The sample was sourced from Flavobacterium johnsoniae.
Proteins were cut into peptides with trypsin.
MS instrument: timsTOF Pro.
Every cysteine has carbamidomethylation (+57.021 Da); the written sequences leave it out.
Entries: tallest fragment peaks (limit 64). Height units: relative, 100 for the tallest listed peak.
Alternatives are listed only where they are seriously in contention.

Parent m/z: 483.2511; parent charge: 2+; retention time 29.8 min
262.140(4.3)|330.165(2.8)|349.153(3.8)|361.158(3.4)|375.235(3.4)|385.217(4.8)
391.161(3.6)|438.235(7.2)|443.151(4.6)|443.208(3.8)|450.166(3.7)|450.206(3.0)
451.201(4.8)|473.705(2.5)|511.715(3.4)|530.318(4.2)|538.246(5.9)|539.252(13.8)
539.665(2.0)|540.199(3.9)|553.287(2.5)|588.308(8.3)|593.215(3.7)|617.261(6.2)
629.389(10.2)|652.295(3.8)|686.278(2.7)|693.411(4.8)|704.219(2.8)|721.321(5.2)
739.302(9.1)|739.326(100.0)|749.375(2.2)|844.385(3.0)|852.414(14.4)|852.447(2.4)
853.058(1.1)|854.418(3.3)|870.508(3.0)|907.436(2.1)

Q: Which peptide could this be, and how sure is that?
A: LISNFEDK (0.99)

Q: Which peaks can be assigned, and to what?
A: 262.140 -> y2 +DK, 538.246 -> y4 +FE, 652.295 -> y5 +N, 739.326 -> y6 +S, 852.414 -> y7 +I, 721.321 -> y6-H2O, 361.158 -> y6-H2O++, 349.153 -> int(SNF), 391.161 -> int(NFE)

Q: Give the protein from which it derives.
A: beta-glucosidase (SAMN05444388_101370, A0A1M5GE14), residues 555 to 562.

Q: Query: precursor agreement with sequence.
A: The theoretical value, m/z 483.2506, yields a relative error of +1.1 ppm.

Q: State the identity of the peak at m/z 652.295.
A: It is y5 at m/z 652.295: the last 5 residues (NFEDK), charge 1+.

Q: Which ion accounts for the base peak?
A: Ion: y6. m/z: 739.326. Corresponds to the last 6 residues (SNFEDK), charge 1+.